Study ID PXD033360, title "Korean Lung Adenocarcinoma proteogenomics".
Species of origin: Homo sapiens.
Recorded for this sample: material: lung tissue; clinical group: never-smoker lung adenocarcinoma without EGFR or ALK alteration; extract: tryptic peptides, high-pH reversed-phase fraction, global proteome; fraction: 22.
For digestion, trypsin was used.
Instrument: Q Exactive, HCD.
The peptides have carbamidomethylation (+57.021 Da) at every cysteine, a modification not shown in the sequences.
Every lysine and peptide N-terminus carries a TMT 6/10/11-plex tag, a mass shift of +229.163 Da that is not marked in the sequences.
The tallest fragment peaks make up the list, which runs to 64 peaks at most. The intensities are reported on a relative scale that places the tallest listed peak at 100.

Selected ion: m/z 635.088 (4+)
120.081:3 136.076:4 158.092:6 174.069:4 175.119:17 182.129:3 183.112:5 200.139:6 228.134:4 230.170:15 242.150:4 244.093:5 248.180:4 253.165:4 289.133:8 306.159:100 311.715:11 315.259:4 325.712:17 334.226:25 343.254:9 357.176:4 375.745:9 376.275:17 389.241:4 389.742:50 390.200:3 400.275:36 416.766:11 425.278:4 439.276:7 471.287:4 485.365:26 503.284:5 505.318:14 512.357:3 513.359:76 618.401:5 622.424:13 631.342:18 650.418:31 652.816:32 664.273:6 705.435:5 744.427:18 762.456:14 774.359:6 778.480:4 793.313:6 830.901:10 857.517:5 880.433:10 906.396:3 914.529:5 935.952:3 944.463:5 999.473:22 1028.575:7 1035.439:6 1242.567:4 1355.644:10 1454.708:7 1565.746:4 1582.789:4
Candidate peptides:
- LGLHQVLQDLREIENEDMR [99%]
Modifications: only the fixed ones; Theoretical neutral mass: 2536.3271 Da; Matched intensity: 67%; Cleavages seen: 14 of 18; Protein's organism: Homo sapiens; Neutral mass: 2536.323 Da; Stretches of unproven order: Q8-D9, L10-R11, N15-D17
Explained peaks:
120.081 3 unassigned
136.076 4 unassigned
158.092 6 y(1)-NH3
174.069 4 unassigned
175.119 17 y(1)
182.129 3 unassigned
183.112 5 unassigned
200.139 6 int(QV-CO)
228.134 4 int(QV)
230.170 15 intact tag
242.150 4 int(LQ)
244.093 5 int(QD)
248.180 4 unassigned
253.165 4 unassigned
289.133 8 y(2)-NH3
306.159 100 y(2)
311.715 11 unassigned
315.259 4 a(1)
325.712 17 b(4)^2
334.226 25 unassigned
343.254 9 b(1)
357.176 4 int(LQD)
375.745 9 unassigned
376.275 17 unassigned
389.241 4 unassigned
389.742 50 b(5)^2
390.200 3 unassigned
400.275 36 b(2)
416.766 11 unassigned
425.278 4 unassigned
439.276 7 b(6)^2
471.287 4 unassigned
485.365 26 a(3)
503.284 5 unassigned
505.318 14 unassigned
512.357 3 unassigned
513.359 76 b(3)
618.401 5 unassigned
622.424 13 a(4)
631.342 18 unassigned
650.418 31 b(4)
652.816 32 y(10)^2
664.273 6 y(5)
705.435 5 unassigned
744.427 18 unassigned
762.456 14 unassigned
774.359 6 y(12)^2
778.480 4 b(5)
793.313 6 y(6)
830.901 10 y(13)^2
857.517 5 unassigned
880.433 10 y(14)^2
906.396 3 y(7)
914.529 5 unassigned
935.952 3 y(15)-NH3^2
944.463 5 y(15)^2
999.473 22 unassigned
1028.575 7 unassigned
1035.439 6 y(8)
1242.567 4 unassigned
1355.644 10 unassigned
1454.708 7 unassigned
1565.746 4 unassigned
1582.789 4 unassigned